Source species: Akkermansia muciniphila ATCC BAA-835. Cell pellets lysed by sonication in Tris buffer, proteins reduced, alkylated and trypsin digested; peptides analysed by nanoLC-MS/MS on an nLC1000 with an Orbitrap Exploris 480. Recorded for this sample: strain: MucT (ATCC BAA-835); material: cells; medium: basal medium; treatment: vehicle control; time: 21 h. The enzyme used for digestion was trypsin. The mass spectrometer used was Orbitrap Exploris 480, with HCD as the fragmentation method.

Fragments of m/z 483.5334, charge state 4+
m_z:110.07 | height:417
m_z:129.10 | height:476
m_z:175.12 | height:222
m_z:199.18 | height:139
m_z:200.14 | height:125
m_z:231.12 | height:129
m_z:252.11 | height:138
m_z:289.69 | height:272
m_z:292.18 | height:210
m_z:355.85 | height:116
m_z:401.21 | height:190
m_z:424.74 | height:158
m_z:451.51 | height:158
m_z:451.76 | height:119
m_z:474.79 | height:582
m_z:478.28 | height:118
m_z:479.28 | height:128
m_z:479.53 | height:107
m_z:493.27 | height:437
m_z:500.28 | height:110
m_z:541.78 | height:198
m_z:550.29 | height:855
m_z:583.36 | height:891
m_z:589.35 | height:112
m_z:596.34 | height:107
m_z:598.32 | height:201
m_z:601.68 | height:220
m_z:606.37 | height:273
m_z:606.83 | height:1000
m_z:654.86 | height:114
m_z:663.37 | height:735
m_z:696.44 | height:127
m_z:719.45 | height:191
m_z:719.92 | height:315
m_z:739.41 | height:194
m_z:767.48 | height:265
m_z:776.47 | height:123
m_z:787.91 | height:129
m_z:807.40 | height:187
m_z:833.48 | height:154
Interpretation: KHNLLILNHEQFLRR
Probability correct: 99%
Could also be: n/a
Mods: none | Molecular formula: C87H143N29O21 | Monoisotopic mass: 1930.1013 Da | Precursor error: +1.6 ppm | Share of listed intensity explained: 59% | Bond coverage: 9 of 14 | Precursor neutral mass: 1930.104 Da
Fragment assignments:
mz,ion
110.07,Imm-H
175.12,y1
252.11,internal HN
424.74,y6^2
451.51,y14^4
451.76,y14^4 iso1
478.28,internal HNLL
479.28,parent-NH3^4
479.53,parent-NH3^4 iso1
493.27,y7^2
541.78,y8-NH3^2
550.29,y8^2
589.35,b5-NH3
598.32,y9-NH3^2
601.68,y14^3
606.37,b5
606.83,y9^2
654.86,y10-NH3^2
663.37,y10^2
719.45,b6
719.92,y11^2
833.48,y13^2